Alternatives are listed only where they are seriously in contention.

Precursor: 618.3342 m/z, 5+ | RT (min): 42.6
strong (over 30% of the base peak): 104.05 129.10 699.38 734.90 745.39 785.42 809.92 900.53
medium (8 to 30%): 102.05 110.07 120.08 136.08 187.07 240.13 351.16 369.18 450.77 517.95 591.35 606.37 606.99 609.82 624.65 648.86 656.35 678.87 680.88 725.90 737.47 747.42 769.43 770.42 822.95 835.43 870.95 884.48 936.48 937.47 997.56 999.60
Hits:
* MAKYNQLLRIEEELGNDAVYGGKIHIL [90%]
Modified residues: none
Formula: C138H223N37O41S
Precursor mass error: +4.0 ppm
Matched intensity: 33%
Backbone bonds with an ion: 7 of 26
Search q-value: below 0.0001
Organism: Akkermansia muciniphila
Neutral mass: 3086.635 Da
Residues the ladder does not order: M1-E11, G15-A18, G21-L27
Assignments:
* 809.92 = b13++
* 900.53 = y8
* 745.39 = b12++
* 104.05 = immonium M
* 678.87 = y13++
* 136.08 = immonium Y
* 737.47 = y7
* 102.05 = immonium E
* 450.77 = y8++
* 110.07 = immonium H
* 680.88 = b11++
* 999.60 = y9

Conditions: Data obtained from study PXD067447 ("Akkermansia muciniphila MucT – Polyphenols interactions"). Sample from Akkermansia muciniphila ATCC BAA-835. Sample details: strain: MucT (ATCC BAA-835); material: cells; medium: basal medium; treatment: vehicle control; time: 21 h. Enzyme used for proteolysis: trypsin. Note that the data were acquired on Orbitrap Exploris 480 with HCD fragmentation.